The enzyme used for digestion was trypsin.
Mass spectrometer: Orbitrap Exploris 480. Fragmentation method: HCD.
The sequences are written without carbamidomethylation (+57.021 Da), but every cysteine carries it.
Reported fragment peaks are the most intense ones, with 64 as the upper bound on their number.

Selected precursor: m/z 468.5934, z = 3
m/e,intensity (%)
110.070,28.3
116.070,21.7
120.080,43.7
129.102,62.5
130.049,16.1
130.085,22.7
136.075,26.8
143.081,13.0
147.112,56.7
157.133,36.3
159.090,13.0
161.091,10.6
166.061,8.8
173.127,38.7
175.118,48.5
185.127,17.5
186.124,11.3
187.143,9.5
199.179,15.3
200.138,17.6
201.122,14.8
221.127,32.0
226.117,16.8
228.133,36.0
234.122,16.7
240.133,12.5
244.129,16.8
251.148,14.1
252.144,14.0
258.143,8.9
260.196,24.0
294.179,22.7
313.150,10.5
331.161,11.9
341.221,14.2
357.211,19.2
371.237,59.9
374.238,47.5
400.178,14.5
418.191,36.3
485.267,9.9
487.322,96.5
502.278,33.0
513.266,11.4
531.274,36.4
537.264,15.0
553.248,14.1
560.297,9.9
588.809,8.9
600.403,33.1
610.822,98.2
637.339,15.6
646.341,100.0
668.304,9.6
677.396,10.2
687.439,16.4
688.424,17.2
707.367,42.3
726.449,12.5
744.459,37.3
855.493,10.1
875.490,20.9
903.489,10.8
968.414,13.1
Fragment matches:
y1	147.112
y2	260.196
y3	374.238
y4	487.322
y5	600.403
y6	687.439
y7	744.459
b2	244.129
b3	331.161
b4	418.191
b5	531.274
y1-H2O	129.102
y1-NH3	130.085
y3-NH3	357.211
y7-H2O	726.449
y8-H2O	855.493
b2-H2O	226.117
b3-H2O	313.150
b4-H2O	400.178
b5-H2O	513.266
int(GSL-H2O)	240.133
int(GSL)	258.143
Top candidate: DKSSLEGSLLNIK
Confidence: near certain, 99%
Modified residues: none; Error: -6.0 ppm; Precursor neutral mass: 1402.758 Da; Stretches of unproven order: D1-K2